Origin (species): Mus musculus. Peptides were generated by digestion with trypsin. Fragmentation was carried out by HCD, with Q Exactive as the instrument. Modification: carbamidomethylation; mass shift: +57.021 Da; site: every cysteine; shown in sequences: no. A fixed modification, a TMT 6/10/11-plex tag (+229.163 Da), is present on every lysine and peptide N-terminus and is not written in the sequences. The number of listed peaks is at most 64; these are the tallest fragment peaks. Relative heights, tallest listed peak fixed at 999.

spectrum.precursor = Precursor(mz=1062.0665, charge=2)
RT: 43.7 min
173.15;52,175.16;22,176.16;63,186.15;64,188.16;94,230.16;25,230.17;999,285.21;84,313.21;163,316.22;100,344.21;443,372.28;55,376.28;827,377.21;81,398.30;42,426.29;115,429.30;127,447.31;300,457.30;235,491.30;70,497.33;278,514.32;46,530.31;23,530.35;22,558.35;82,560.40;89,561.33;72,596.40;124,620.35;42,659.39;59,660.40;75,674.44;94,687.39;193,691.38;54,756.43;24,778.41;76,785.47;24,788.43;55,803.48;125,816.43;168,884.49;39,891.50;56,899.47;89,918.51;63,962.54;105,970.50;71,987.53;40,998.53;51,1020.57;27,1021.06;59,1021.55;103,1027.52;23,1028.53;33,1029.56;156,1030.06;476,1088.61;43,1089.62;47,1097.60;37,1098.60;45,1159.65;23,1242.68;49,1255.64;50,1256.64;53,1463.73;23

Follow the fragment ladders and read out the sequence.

Precursor at m/z 1062.0665 and 2+, hence neutral mass 2122.118 Da.

y series, reading in from the C-terminus, initial value water plus a proton (19.018):
y1 376.28: +357.26 = K(+229.16)
y2 491.30: +115.02 = D
y3 620.35: +129.05 = E
y4 691.38: +71.03 = A
y5 778.41: +87.03 = S
y6 891.50: +113.09 = L/I
y7 962.54: +71.04 = A
y(n) 1463.73: +501.19 = residues left unassigned
Step from the last y ion to MH+: 659.40 = residues left unassigned

b ladder from the N-terminus, baseline proton = 1.007:
b1 377.21: +376.20 = M(+15.99) with the terminal +229.16
b3 561.33: +184.12 = perhaps A + L/I (order unknown)
b4 660.40: +99.07 = V

These singly charged ions give only part of the sequence: M(ox){184.12}V{501.19}ALSAEDK. I and L are not distinguished.

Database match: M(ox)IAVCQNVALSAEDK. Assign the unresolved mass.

184.12 Da is IA, whose residues add up to 184.121.
501.19 Da is C(cam)QNV, whose residues add up to 501.201.
Calculated mass 2122.117 Da; observed 2122.118 Da.

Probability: 0.99
Assigned peaks:
376.28  y1
491.30  y2
620.35  y3
691.38  y4
778.41  y5
891.50  y6
962.54  y7
1463.73  y11
377.21  b1
561.33  b3
660.40  b4
426.29  b2-CH4SO
497.33  b3-CH4SO
596.40  b4-CH4SO
756.43  b5-CH4SO
884.49  b6-CH4SO
998.53  b7-CH4SO
1097.60  b8-CH4SO
1030.06  precursor-CH4SO++
230.17  cleaved tag
1098.60  b8-CH4SO isotope
Probably mixed in: NLTEEM(ox)AGLDENIAK, charge 2, m/z 1061.56; its peaks: y2 447.31, b2 457.30, b3 558.35, y3 560.40, y4 674.44, b4 687.39, y5 803.48, b5 816.43, y6 918.51, y8 1088.61, y9 1159.65